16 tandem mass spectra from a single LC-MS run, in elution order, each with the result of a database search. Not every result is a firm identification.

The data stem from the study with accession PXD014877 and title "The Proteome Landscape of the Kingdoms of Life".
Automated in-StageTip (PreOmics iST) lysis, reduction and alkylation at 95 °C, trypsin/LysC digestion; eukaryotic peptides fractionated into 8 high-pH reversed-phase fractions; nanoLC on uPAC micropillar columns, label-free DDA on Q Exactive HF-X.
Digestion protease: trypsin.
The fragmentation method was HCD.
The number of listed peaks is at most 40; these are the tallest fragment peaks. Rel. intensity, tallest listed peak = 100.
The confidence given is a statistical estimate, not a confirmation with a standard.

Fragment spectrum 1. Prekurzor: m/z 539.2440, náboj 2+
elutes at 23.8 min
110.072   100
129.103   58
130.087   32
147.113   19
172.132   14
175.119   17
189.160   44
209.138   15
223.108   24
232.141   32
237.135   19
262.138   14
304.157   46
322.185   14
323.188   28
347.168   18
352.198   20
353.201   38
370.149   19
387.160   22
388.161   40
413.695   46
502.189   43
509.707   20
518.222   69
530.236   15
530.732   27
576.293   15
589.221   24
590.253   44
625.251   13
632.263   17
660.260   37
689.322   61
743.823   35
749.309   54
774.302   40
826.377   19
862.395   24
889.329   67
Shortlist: {"SYHVQDDGR selected as M+1": "very high, 99%"}
Marked peaks:
m/z 110.072: imm. H
m/z 689.322: y6
m/z 413.695: y7^2
m/z 590.253: y5
m/z 388.161: b3
m/z 232.141: y2
m/z 223.108: a2
m/z 370.149: b3-18
m/z 826.377: y7
m/z 347.168: y3
m/z 175.119: y1

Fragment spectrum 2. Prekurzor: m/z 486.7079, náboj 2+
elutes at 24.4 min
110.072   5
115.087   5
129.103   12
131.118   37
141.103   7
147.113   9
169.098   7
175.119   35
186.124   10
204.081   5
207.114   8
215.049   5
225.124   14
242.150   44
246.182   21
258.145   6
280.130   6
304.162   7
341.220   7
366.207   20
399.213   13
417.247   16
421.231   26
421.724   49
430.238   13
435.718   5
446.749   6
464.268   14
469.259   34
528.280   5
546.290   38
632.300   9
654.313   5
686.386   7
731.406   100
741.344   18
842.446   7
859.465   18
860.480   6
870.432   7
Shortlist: {"AC(+57.02)SSGSFEK": "moderate, 80%", "another sequence or form": "very low, 20%"}
Marked peaks:
m/z 741.344: y7
m/z 129.103: y1-18
m/z 147.113: y1
m/z 258.145: y2-18
m/z 204.081: a2
m/z 654.313: y6

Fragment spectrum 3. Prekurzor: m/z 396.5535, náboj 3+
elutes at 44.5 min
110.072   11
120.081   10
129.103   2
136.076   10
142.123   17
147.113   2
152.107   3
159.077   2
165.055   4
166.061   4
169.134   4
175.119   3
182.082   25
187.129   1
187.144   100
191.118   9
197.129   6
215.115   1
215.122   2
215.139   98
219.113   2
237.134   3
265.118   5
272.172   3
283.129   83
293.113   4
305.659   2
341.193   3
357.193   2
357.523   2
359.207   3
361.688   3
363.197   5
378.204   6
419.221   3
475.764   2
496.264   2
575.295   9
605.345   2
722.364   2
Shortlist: {"VHLGGLNHSPR selected as M+1": "high, 90%"}
Marked peaks:
m/z 110.072: imm. H
m/z 363.197: y10^3
m/z 237.134: b2
m/z 175.119: y1
m/z 341.193: y3-18
m/z 359.207: y3
m/z 419.221: y8^2
m/z 272.172: y2
m/z 496.264: y4
m/z 475.764: y9^2
m/z 305.659: y5^2

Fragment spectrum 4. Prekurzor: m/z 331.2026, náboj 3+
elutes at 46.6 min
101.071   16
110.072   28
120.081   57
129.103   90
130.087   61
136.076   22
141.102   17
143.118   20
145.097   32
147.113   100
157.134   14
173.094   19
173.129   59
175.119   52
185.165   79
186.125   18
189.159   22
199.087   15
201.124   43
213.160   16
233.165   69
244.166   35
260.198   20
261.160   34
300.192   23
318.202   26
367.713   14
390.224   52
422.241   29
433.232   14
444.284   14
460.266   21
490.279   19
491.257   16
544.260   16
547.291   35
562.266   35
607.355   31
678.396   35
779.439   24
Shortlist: {"LVTAK(+57.02)AGFK": "high, 90%"}
Marked peaks:
m/z 147.113: y1
m/z 129.103: y1-18
m/z 185.165: a2
m/z 130.087: y1-17
m/z 120.081: imm. F
m/z 390.224: y7^2
m/z 678.396: y6
m/z 607.355: y5
m/z 422.241: y4
m/z 779.439: y7
m/z 213.160: b2

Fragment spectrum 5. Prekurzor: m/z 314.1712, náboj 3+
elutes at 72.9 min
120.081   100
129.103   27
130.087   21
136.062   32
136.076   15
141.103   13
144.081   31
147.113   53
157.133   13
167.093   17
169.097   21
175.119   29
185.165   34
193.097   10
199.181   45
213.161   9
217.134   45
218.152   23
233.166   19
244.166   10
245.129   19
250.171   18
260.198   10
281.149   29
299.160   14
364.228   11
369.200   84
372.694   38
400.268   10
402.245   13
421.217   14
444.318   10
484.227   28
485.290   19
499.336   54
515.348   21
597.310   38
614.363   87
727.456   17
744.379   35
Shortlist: {"VPFLDH(+57.02)R": "high, 90%"}
Marked peaks:
m/z 120.081: imm. F
m/z 369.200: y2
m/z 597.310: y4
m/z 372.694: y5^2
m/z 744.379: y5
m/z 175.119: y1
m/z 281.149: y6^3
m/z 484.227: y3
m/z 299.160: y4^2
m/z 421.217: y6^2

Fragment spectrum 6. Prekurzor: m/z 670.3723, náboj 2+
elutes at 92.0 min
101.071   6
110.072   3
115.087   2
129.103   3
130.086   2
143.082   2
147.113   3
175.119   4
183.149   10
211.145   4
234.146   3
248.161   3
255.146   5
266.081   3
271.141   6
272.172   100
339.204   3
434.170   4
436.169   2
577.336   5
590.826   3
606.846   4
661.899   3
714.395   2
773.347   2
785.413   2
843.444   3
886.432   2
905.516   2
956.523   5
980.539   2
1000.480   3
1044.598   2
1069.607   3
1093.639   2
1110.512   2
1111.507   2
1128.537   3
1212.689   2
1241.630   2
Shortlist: {"AAQLLEHPFVSK": "very high, 99%"}
Marked peaks:
m/z 101.071: imm. Q
m/z 271.141: b3
m/z 956.523: y8
m/z 577.336: y5
m/z 110.072: imm. H
m/z 1069.607: y9
m/z 129.103: y1-18
m/z 590.826: y10-17^2
m/z 234.146: y2
m/z 843.444: y7
m/z 147.113: y1
m/z 714.395: y6
m/z 143.082: b2
m/z 130.086: y1-17
m/z 115.087: a2

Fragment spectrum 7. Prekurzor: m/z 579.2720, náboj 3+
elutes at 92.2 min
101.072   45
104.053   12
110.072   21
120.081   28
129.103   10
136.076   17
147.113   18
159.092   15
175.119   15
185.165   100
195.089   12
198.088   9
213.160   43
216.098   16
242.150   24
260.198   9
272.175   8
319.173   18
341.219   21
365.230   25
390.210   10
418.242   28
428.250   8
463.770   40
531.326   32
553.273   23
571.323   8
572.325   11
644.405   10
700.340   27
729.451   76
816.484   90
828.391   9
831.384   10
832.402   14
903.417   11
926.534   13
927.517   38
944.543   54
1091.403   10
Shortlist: {"WHYC(+57.02)QNSDILVGSR selected as M+1": "high, 90%"}
Marked peaks:
m/z 101.072: imm. Q
m/z 531.326: y5
m/z 418.242: y4
m/z 110.072: imm. H
m/z 319.173: y3
m/z 136.076: imm. Y
m/z 175.119: y1
m/z 159.092: imm. W
m/z 1091.403: b8
m/z 644.405: y6

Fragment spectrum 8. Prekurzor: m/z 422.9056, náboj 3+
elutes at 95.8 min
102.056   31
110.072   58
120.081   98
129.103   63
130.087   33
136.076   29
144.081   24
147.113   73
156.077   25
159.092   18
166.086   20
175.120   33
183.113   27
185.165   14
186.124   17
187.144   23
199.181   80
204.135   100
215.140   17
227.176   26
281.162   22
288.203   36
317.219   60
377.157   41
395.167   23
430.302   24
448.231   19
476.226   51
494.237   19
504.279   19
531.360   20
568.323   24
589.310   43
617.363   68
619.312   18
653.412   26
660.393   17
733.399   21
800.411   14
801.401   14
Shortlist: {"Q(+0.98)QHVIETLIGK": "high, 90%", "QQ(+0.98)HVIETLIGK": "very low, 10%"}
Marked peaks under the best match:
m/z 204.135: y2
m/z 199.181: internal-LI-28
m/z 147.113: y1
m/z 129.103: y1-18
m/z 317.219: y3
m/z 110.072: imm. H
m/z 476.226: b4-18
m/z 589.310: b5-18
m/z 377.157: b3-18
m/z 130.087: y1-17
m/z 102.056: a1
m/z 227.176: internal-LI
m/z 430.302: y4
m/z 187.144: internal-TL-28
m/z 395.167: b3
m/z 494.237: b4
m/z 215.140: internal-TL
m/z 186.124: y2-18
m/z 660.393: y6

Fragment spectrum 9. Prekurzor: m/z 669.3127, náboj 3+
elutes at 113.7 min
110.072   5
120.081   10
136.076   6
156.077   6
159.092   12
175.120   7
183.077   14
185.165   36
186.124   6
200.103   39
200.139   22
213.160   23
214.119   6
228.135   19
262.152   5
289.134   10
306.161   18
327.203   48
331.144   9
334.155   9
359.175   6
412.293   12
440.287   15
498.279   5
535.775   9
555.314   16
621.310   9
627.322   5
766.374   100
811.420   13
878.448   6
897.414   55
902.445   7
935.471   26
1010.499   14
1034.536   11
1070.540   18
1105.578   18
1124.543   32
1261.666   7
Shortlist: {"WFVDGENSPAFQEHVSR selected as M+1": "high, 90%"}
Marked peaks:
m/z 306.161: a2
m/z 1070.540: y9
m/z 159.092: imm. W
m/z 120.081: imm. F
m/z 535.775: y9^2
m/z 334.155: b2
m/z 175.120: y1
m/z 902.445: y7
m/z 110.072: imm. H
m/z 498.279: y4
m/z 627.322: y5
m/z 262.152: y2

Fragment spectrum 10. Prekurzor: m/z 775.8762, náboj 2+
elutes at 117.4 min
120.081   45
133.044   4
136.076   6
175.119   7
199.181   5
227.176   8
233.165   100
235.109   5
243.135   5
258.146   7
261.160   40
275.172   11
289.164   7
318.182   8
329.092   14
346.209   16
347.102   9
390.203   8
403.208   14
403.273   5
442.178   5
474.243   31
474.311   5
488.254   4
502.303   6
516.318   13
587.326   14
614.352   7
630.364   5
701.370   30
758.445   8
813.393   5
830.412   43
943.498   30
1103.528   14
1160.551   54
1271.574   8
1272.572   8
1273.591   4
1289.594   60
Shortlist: {"FIEGC(+57.02)LENLANNR selected as M+1": "very high, 99%"}
Marked peaks:
m/z 233.165: a2
m/z 1289.594: y11
m/z 1160.551: y10
m/z 120.081: imm. F
m/z 830.412: y7
m/z 261.160: b2
m/z 474.243: y4
m/z 701.370: y6
m/z 943.498: y8
m/z 1103.528: y9
m/z 587.326: y5
m/z 329.092: internal-EGC(+57.02)-18
m/z 403.208: y3
m/z 347.102: internal-EGC(+57.02)
m/z 1272.572: y11-17
m/z 390.203: b3
m/z 1271.574: y11-18
m/z 175.119: y1
m/z 289.164: y2
m/z 813.393: y7-17
m/z 243.135: internal-IE
m/z 133.044: imm. C(cam)

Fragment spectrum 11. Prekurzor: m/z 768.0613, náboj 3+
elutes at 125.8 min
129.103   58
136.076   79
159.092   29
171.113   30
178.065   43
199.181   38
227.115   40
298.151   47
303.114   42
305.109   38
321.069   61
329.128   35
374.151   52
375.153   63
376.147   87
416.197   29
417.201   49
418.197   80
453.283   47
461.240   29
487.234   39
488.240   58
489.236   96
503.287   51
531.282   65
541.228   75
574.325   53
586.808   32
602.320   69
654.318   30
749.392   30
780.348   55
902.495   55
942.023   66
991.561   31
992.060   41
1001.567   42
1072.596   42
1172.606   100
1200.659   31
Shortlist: {"C(+57.02)C(+57.02)VGLEVAIKPTDHVITAYR": "low, 60%", "another sequence or form": "low, 40%"}
Marked peaks:
m/z 1172.606: y10
m/z 136.076: imm. Y
m/z 942.023: y17^2
m/z 321.069: b2
m/z 992.060: y18^2+i
m/z 586.808: y10^2
m/z 991.561: y18^2

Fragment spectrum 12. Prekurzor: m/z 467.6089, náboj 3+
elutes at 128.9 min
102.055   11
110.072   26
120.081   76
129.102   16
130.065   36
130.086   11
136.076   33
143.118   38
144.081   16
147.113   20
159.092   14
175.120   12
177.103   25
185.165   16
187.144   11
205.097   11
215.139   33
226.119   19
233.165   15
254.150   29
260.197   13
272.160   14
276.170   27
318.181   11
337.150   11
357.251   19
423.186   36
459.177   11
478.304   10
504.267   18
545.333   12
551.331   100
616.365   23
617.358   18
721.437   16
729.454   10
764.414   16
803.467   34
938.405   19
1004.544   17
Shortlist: {"(+57.02)-LEGKIPEVAFLK": "very low, 20%", "LE(+57.02)GKIPEVAFLK": "very low, 10%", "LEGK(+57.02)IPEVAFLK": "very low, 5%", "another sequence or form": "moderate, 65%"}
Marked peaks under the best match:
m/z 120.081: imm. F
m/z 143.118: a1
m/z 803.467: y7
m/z 147.113: y1
m/z 129.102: y1-18
m/z 272.160: a2
m/z 260.197: y2
m/z 102.055: imm. E
m/z 318.181: internal-VAF
m/z 130.086: y1-17
m/z 478.304: y4

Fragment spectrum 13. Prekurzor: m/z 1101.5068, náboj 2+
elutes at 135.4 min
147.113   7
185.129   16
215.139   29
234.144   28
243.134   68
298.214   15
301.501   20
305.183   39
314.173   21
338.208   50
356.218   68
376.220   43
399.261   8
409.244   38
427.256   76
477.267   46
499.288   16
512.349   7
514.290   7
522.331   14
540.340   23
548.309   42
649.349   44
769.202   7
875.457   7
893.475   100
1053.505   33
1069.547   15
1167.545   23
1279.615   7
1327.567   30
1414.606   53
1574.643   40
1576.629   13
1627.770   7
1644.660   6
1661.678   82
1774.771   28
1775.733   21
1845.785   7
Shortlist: {"ELLALSC(+57.02)SC(+57.02)NC(+57.02)PFTATAASK selected as M+1": "very high, 99%"}
Marked peaks:
m/z 893.475: y9
m/z 1661.678: y15
m/z 427.256: b4
m/z 243.134: b2
m/z 356.218: b3
m/z 1414.606: y13
m/z 338.208: b3-18
m/z 477.267: y5
m/z 649.349: y7
m/z 376.220: y4
m/z 548.309: y6
m/z 1574.643: y14
m/z 305.183: y3
m/z 409.244: b4-18
m/z 1053.505: y10
m/z 1327.567: y12
m/z 215.139: a2
m/z 1774.771: y16
m/z 234.144: y2
m/z 540.340: b5
m/z 1167.545: y11
m/z 185.129: internal-LA
m/z 298.214: internal-LLA
m/z 522.331: b5-18
m/z 399.261: a4
m/z 1845.785: y17
m/z 512.349: a5
m/z 875.457: y9-18
m/z 147.113: y1
m/z 1644.660: y15-17

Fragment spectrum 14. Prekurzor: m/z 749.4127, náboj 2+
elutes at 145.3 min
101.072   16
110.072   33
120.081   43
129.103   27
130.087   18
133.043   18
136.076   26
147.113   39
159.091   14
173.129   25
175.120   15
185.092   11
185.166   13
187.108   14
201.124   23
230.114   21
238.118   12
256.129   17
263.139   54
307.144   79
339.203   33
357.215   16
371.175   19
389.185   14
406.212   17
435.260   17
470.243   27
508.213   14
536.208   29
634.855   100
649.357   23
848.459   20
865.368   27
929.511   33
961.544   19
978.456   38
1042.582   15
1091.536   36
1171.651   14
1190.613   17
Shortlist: {"SLPSALGQLENLQK": "low, 55%", "another sequence or form": "low, 45%"}
Marked peaks:
m/z 147.113: y1
m/z 929.511: y8
m/z 129.103: y1-18
m/z 173.129: a2
m/z 649.357: y12^2
m/z 201.124: b2
m/z 130.087: y1-17
m/z 101.072: imm. Q
m/z 1042.582: y9

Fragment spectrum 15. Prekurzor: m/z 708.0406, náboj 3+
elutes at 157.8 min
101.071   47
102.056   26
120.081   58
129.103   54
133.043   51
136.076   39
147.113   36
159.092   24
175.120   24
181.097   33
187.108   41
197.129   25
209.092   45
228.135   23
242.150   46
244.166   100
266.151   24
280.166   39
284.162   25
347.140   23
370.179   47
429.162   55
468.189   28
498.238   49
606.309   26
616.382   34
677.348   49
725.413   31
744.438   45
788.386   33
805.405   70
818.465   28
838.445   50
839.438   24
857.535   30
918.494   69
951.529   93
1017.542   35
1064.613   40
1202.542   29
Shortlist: {"EPVC(+57.02)SVLNSAILETHNLPK selected as M+1": "high, 90%"}
Marked peaks:
m/z 244.166: y2
m/z 951.529: y8
m/z 129.103: y1-18
m/z 133.043: imm. C(cam)
m/z 838.445: y7
m/z 209.092: b2-18
m/z 1064.613: y9
m/z 147.113: y1
m/z 725.413: y13^2
m/z 818.465: y15^2
m/z 468.189: b4-18
m/z 102.056: a1
m/z 347.140: internal-VC(+57.02)S

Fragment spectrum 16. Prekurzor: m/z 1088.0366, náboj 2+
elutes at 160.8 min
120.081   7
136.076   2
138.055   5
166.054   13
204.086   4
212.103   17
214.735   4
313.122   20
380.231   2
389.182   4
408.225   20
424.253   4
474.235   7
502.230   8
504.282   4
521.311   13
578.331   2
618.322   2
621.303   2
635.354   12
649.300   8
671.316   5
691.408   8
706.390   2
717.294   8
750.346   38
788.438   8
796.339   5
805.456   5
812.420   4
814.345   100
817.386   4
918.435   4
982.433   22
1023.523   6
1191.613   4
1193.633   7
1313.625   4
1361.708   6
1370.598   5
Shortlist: {"AVPNPVINPYQPAPPSGYFM(+15.99)": "moderate, 65%", "AVPNPVLNPYQPAPPSGYFM(+15.99)": "very low, 25%"}
Marked peaks under the best match:
m/z 814.345: y7
m/z 750.346: y7-64
m/z 982.433: y9
m/z 313.122: y2
m/z 408.225: internal-VPNP
m/z 212.103: internal-PN
m/z 521.311: internal-PNPVI
m/z 166.054: y1
m/z 635.354: internal-PNPVIN
m/z 788.438: b8-17
m/z 691.408: b7
m/z 502.230: internal-PPSGY
m/z 717.294: y6
m/z 649.300: internal-PPSGYF
m/z 1193.633: b11
m/z 120.081: imm. F
m/z 1361.708: b13
m/z 796.339: y7-18
m/z 805.456: b8
m/z 1370.598: y12
m/z 424.253: internal-NPVI
m/z 389.182: internal-PYQ
m/z 918.435: y9-64
m/z 578.331: b6
m/z 136.076: imm. Y